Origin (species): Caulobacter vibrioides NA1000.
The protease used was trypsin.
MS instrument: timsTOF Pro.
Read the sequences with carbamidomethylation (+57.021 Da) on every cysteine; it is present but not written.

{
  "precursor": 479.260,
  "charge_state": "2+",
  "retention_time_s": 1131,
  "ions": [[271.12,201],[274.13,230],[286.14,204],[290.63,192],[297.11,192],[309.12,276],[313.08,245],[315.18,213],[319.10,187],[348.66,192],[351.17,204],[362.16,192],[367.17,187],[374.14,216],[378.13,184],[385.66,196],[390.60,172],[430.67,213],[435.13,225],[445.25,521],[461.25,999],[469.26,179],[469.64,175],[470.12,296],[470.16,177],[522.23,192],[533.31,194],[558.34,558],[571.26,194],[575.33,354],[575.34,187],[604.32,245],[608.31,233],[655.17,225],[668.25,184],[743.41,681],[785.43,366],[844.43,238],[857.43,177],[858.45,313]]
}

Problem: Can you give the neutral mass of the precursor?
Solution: 956.505 Da [(m/z − 1.00728) × 2].

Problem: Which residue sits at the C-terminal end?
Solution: Arginine, written R.

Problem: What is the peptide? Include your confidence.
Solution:
  VDANLAAQR - high

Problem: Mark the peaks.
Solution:
- 286.14: b3
- 445.25: y4
- 558.34: y5
- 743.41: y7
- 858.45: y8

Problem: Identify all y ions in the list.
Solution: y4, y5, y7 and y8.

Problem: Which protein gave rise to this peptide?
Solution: Non-motile and phage-resistance protein (pleC, P37894), residues 77 to 85.

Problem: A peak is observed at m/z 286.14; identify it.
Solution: m/z 286.14, ion b3, the first 3 residues (VDA), charge 1+.

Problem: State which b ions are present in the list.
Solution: b3.